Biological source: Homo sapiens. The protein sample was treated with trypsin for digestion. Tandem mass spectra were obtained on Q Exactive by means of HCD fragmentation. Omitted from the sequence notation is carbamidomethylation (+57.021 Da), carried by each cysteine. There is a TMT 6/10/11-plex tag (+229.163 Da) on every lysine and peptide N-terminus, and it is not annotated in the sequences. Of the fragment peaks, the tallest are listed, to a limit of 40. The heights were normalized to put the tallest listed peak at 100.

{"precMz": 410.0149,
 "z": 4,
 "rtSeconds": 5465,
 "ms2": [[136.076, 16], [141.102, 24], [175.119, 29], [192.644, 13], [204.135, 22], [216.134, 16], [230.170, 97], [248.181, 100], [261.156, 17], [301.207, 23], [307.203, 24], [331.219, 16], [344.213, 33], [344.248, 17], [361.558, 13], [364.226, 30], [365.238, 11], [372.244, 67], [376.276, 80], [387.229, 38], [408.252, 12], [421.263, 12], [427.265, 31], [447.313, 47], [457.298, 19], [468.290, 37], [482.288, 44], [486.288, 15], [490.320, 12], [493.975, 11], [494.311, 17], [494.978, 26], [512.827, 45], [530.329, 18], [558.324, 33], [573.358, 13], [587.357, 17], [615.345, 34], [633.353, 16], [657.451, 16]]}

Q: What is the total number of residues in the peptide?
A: 10 residues.

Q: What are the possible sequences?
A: NLRPNRPLAK
Probability correct: 99%
Lower-ranked matches: none

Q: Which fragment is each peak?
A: [(376.28, "y(1) +K"), (447.31, "y(2) +A"), (657.45, "y(4) +PL"), (512.83, "y(7)++ +PNR"), (344.21, "b(1) +N"), (457.30, "b(2) +L"), (307.20, "b(3)++ +R"), (421.26, "b(9)+++"), (482.29, "b(6)-NH3++"), (587.36, "b(8)-NH3++"), (230.17, "intact tag")]